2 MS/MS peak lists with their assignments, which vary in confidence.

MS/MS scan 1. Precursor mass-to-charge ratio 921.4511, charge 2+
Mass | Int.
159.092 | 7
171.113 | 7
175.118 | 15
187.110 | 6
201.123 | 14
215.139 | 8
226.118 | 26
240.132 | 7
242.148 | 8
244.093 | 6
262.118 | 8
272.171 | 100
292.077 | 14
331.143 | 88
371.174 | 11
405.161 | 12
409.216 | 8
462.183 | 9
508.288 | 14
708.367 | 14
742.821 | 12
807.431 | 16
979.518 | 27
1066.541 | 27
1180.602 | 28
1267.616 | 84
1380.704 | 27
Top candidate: AVC[Carbamidomethyl]MISNSTAVAEVFSR
Match probability: 75%
Alternatives: none of these - 25%
Measured neutral mass: 1840.888 Da
Explained peaks: y1 at 175.118, y3 at 409.216, y4 at 508.288, y6 at 708.367, y7 at 807.431, y9 at 979.518, y10 at 1066.541, y11 at 1180.602, y12 at 1267.616, y13 at 1380.704, b2 at 171.113, b3 at 331.143, b4 at 462.183, internal IS at 201.123, internal AVA at 242.148, internal C[Carbamidomethyl]M at 292.077, internal C[Carbamidomethyl]MI at 405.161

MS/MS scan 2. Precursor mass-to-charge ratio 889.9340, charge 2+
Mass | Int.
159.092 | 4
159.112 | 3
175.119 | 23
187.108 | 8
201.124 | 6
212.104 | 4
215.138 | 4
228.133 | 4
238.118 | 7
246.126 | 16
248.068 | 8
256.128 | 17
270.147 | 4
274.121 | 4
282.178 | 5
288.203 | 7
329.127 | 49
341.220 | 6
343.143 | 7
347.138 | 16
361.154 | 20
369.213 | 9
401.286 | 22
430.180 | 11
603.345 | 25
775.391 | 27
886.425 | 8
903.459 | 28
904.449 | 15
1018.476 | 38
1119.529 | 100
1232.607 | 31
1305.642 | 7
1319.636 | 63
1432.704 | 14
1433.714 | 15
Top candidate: VSC[Carbamidomethyl]LSITDQGDSDIIR
Match probability: 75%
Alternatives: none of these - 25%
Measured neutral mass: 1777.853 Da
Explained peaks: y1 at 175.119, y2 at 288.203, y3 at 401.286, y5 at 603.345, y7 at 775.391, y8 at 903.459, y9 at 1018.476, y10 at 1119.529, y11 at 1232.607, y12 at 1319.636, y13 at 1432.704, b2 at 187.108, b3 at 347.138, y8-NH3 at 886.425, b3-H2O at 329.127, a2 at 159.112, internal LS at 201.124, internal IT at 215.138, internal C[Carbamidomethyl]L-CO at 246.126, internal SC[Carbamidomethyl] at 248.068, internal C[Carbamidomethyl]L at 274.121, internal SC[Carbamidomethyl]L-H2O at 343.143, internal SC[Carbamidomethyl]L at 361.154, y13 isotope at 1433.714

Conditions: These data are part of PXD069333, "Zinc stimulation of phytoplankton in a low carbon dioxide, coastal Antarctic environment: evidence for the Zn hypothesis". Shipboard incubation experiments with natural coastal Antarctic phytoplankton communities tested whether zinc, iron and vitamin B12 limit growth. Seawater was amended with iron, zinc, B12, combinations, or the iron chelator desferrioxamine B, and the biomass was analysed by metaproteomics to detect zinc and iron stress proteins. Conditions of this sample: organism: marine phytoplankton community (marine metagenome); material: seawater particulate biomass on GFF filter; setting: coastal Antarctic surface ocean, shipboard incubation; treatment: unamended control. Peptides were produced with trypsin as the protease. The peptides were measured on Orbitrap Fusion.